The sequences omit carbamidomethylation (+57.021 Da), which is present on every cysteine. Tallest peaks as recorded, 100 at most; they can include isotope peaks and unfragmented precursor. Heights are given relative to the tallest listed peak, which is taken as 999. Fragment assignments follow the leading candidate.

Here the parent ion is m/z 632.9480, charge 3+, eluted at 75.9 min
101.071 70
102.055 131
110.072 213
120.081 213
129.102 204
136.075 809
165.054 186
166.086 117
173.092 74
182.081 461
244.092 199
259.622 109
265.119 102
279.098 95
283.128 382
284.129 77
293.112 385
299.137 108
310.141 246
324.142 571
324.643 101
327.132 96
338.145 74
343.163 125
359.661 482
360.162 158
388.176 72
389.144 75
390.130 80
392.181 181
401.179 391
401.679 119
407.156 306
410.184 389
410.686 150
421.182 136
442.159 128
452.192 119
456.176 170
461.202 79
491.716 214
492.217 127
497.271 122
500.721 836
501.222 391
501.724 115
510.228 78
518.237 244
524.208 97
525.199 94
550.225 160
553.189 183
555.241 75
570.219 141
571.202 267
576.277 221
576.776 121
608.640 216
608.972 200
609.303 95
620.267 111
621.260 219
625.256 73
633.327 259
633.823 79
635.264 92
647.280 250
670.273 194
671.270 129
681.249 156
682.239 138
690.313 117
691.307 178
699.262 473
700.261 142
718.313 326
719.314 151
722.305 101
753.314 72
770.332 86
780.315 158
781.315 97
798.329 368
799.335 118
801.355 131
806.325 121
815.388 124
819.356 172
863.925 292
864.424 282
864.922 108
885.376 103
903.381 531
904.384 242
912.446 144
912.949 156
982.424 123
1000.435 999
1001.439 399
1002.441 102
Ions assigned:
101.071 → a_1+
102.055 → imm. E
110.072 → imm. H
136.075 → imm. Y
173.092 → int(AT)
182.081 → y_1+
244.092 → b_2+
265.119 → y_2-H2O+
279.098 → int(DY)
283.128 → y_2+
284.129 → y_2+ 13C
293.112 → int(YE)
299.137 → int(YY-CO)
310.141 → int(PPN[Deamidated])
327.132 → int(YY)
338.145 → int(AHE)
389.144 → b_3-H2O+
390.130 → b_3-NH3+
392.181 → int(YEV)
407.156 → b_3+
421.182 → int(PN[Deamidated]AH)
442.159 → int(DYY)
452.192 → y_8++
456.176 → int(YYE)
491.716 → y_9-H2O++
492.217 → y_9-H2O++ 13C
500.721 → y_9++
501.222 → y_9++ 13C
501.724 → y_9++ 13C2
518.237 → int(PPN[Deamidated]AH)
550.225 → int(PN[Deamidated]AHE)
553.189 → b_4-NH3+
555.241 → int(YYEV)
570.219 → b_4+
571.202 → int(DYYE)
620.267 → y_5+
621.260 → int(PN[Deamidated]AHEA)
647.280 → int(PPN[Deamidated]AHE)
671.270 → a_5+
681.249 → b_5-H2O+
682.239 → b_5-NH3+
691.307 → y_6+
699.262 → b_5+
700.261 → b_5+ 13C
770.332 → a_6+
780.315 → b_6-H2O+
781.315 → b_6-H2O+ 13C
798.329 → b_6+
799.335 → b_6+ 13C
806.325 → y_7+
885.376 → y_8-H2O+
903.381 → y_8+
904.384 → y_8+ 13C
982.424 → y_9-H2O+
1000.435 → y_9+
1001.439 → y_9+ 13C
1002.441 → y_9+ 13C2
Best match: QDYYEVVPPN[Deamidated]AHEATY [0.99]
Elemental formula: C86H117N19O30
Bonds covered: 12 of 15
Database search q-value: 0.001
Source protein: Pleckstrin homology domain-containing family B member 1 (PLEKHB1, Q9UF11)
Residues: 173-188
Protein's organism: Homo sapiens
Residues whose order the peaks leave open: Q1-D2, H12-A14

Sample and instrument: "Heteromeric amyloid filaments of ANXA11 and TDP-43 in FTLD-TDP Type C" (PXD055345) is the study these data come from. The analysed material came from Homo sapiens. Experimental condition: material: prefrontal cortex, sarkosyl-insoluble filament extract; clinical group: FTLD-TDP type C; extract: sarkosyl-insoluble, chymotrypsin digest; fraction: 1. Proteolysis: chymotrypsin. The fragmentation method was HCD, and the measurements were made on Q Exactive Plus.